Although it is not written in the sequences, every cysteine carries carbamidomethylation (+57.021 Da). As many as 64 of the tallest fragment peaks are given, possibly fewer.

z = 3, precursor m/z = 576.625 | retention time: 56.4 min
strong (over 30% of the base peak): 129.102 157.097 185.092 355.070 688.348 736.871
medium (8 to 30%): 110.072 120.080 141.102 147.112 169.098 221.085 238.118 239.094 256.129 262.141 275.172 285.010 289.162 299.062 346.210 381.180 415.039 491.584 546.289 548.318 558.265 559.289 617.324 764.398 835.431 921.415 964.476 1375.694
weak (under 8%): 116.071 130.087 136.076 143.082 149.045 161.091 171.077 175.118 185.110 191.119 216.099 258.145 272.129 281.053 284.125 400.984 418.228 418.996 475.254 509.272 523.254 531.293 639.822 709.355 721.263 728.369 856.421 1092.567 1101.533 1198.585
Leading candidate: SPAPPADKEAFAAEAQK, 0.99
Modified residues: none | Molecular formula: C76H118N20O26 | Monoisotopic mass: 1726.8526 Da | Order taken from the database: S1-P2, A6-D7
Fragment matches:
- y14 2+, 736.871
- b2, 185.092
- a2, 157.097
- y13 2+, 688.348
- y1-H2O, 129.102
- b3, 256.129
- internal PA-CO, 141.102
- y14 3+, 491.584
- y1, 147.112
- internal PA, 169.098
- b3-H2O, 238.118
- y6, 617.324
- imm F, 120.080
- y5, 546.289
- b8, 764.398
- y8, 835.431
- internal PPAD, 381.180
- b10, 964.476
- y13, 1375.694
- y3, 346.210
- y2, 275.172
- y14-NH3 2+, 728.369
- y1-NH3, 130.087
- y4, 475.254
- internal PPADK, 509.272
- y12 2+, 639.822
- y2-NH3, 258.145
- y10, 1092.567
- internal AA, 143.082
- internal PAD, 284.125

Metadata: Proteins were digested with trypsin. Frag. method: HCD.